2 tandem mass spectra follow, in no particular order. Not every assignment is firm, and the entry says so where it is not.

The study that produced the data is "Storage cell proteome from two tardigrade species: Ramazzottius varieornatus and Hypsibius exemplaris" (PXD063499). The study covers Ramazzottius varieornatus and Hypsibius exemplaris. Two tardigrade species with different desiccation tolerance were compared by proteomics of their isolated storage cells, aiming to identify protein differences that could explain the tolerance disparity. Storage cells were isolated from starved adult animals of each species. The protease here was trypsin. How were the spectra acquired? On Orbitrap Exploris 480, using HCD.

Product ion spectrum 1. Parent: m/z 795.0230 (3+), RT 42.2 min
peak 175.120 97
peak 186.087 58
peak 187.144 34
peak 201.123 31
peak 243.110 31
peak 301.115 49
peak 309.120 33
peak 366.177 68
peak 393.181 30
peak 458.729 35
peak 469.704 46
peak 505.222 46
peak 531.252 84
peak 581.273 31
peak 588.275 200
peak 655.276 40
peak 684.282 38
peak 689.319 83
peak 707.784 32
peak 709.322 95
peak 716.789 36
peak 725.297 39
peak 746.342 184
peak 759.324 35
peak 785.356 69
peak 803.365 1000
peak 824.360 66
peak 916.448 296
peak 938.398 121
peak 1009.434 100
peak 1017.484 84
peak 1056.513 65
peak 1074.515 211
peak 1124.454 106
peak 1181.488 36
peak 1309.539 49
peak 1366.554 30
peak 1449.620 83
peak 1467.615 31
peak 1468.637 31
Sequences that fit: {"DIHTGGQN(+0.98)NADGQGTIGGTGPSGDR": 0.80, "DIHTGGQNN(+0.98)ADGQGTIGGTGPSGDR": 0.15}
The fragments leave the site open.
Source protein: Uncharacterized protein (RvY_18233, A0A1D1W507)
Organism: Ramazzottius varieornatus
Measured neutral mass: 2382.047 Da
Peaks accounted for (first sequence): y1 175.120, int GQ 186.087, a2 201.123, int GGQ 243.110, int GQN(+0.98) 301.115, b3 366.177, y9-H2O^2 393.181, y10^2 458.729, b9^2 469.704, b10^2 505.222, y5 531.252, b6 581.273, y6 588.275, b13^2 655.276, y7 689.319, b7 709.322, b15-H2O^2 725.297, y8 746.342, y9-H2O 785.356, y9 803.365, b8 824.360, y10 916.448, b9 938.398, b10 1009.434, y11 1017.484, y12-H2O 1056.513, y12 1074.515, b11 1124.454, b12 1181.488, b13 1309.539, b14 1366.554, b15-H2O 1449.620, b15 1467.615

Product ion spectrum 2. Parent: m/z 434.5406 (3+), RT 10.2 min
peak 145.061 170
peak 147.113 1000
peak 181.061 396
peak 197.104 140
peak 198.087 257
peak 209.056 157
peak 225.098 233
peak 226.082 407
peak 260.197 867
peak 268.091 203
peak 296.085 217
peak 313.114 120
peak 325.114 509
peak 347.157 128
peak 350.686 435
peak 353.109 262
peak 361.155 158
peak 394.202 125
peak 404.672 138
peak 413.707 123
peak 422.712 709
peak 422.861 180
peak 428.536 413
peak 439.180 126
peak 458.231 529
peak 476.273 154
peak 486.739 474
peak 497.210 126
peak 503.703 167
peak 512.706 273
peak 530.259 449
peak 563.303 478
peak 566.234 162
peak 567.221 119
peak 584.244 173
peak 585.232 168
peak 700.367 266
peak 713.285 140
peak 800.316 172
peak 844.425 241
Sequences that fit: {"QNSGAGSHSSEIK": 0.99}
Backbone bonds with an ion: 10 of 12
Source protein: Uncharacterized protein (RvY_18233, A0A1D1W507)
Organism: Ramazzottius varieornatus
Measured neutral mass: 1300.600 Da
Peaks accounted for: int SG 145.061, y1 147.113, b2-H2O 225.098, b2-NH3 226.082, y2 260.197, b3-NH3 313.114, y6^2 350.686, b8-H2O^2 361.155, y7^2 394.202, b9-H2O^2 404.672, y8-H2O^2 413.707, y8^2 422.712, parent-H2O^3 428.536, y9^2 458.231, y4 476.273, y10^2 486.739, b6-H2O 497.210, b11-H2O^2 512.706, y11^2 530.259, y5 563.303, b7-H2O 584.244, b7-NH3 585.232, y6 700.367, y8 844.425